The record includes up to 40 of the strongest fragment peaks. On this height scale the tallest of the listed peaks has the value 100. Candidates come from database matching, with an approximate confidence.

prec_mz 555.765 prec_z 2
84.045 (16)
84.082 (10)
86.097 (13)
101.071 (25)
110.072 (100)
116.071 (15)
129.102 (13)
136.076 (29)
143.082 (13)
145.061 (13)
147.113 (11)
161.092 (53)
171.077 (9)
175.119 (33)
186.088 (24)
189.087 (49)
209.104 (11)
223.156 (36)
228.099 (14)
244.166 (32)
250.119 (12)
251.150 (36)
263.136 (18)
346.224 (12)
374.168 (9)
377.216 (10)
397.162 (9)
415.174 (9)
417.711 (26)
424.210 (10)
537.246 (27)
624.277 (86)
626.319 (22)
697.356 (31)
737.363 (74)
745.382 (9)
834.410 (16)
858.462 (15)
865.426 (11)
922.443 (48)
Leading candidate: TSGQLSC[+57.0215]TTR
Conf.: 99%
Modified residues: carbamidomethylation on C7
Formula: C42H75N15O18S
Theoretical neutral mass: 1109.5135 Da
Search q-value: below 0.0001
Neutral mass: 1109.515 Da
Stretches of unproven order: T1-S2
Marked peaks:
84.045 (16) (Q-NH3 immonium)
84.082 (10) (?)
86.097 (13) (L/I immonium)
101.071 (25) (Q immonium)
110.072 (100) (?)
116.071 (15) (?)
129.102 (13) (?)
136.076 (29) (?)
143.082 (13) (?)
145.061 (13) (int SG)
147.113 (11) (?)
161.092 (53) (a_2)
171.077 (9) (b_2-H2O)
175.119 (33) (y_1)
186.088 (24) (int GQ)
189.087 (49) (b_2)
209.104 (11) (?)
223.156 (36) (?)
228.099 (14) (b_3-H2O)
244.166 (32) (?)
250.119 (12) (?)
251.150 (36) (?)
263.136 (18) (?)
346.224 (12) (?)
374.168 (9) (b_4)
377.216 (10) (y_3)
397.162 (9) (?)
415.174 (9) (?)
417.711 (26) (?)
424.210 (10) (y_7-H2O²⁺)
537.246 (27) (y_4)
624.277 (86) (y_5)
626.319 (22) (?)
697.356 (31) (?)
737.363 (74) (y_6)
745.382 (9) (?)
834.410 (16) (?)
858.462 (15) (?)
865.426 (11) (y_7)
922.443 (48) (y_8)

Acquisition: The enzyme used for digestion was trypsin. Fragmentation method: HCD.